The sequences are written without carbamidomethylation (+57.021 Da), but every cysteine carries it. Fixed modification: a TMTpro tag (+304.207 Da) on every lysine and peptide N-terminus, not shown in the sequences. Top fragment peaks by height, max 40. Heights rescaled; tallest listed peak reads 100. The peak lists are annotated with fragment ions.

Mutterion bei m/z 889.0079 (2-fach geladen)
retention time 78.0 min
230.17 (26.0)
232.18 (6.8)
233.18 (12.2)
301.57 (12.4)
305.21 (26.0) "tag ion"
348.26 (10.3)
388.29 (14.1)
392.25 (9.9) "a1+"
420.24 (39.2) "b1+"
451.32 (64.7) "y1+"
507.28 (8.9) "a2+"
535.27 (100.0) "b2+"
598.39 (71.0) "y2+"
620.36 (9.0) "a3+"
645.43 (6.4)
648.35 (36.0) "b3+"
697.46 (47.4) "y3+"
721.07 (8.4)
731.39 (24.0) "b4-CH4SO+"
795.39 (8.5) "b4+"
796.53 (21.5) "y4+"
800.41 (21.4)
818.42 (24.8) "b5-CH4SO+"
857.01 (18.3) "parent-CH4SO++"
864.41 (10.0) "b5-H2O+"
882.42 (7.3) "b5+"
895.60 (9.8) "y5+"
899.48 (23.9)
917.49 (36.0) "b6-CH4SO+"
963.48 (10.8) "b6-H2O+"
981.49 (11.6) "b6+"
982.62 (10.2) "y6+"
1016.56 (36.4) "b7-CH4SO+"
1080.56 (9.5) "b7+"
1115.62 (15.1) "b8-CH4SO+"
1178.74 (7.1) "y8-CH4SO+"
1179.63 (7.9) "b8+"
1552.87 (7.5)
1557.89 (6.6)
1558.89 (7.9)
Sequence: DDLM(ox)SVVVFK - 99%
Calculated mass: 1775.9989 Da
Intensity explained: 81%
Cleavages seen: 9 of 9
Observed mass: 1776.001 Da
Order taken from the database: none

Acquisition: Taxon: Rattus norvegicus. Proteins were cut into peptides with trypsin. Acquired on Orbitrap Fusion with HCD.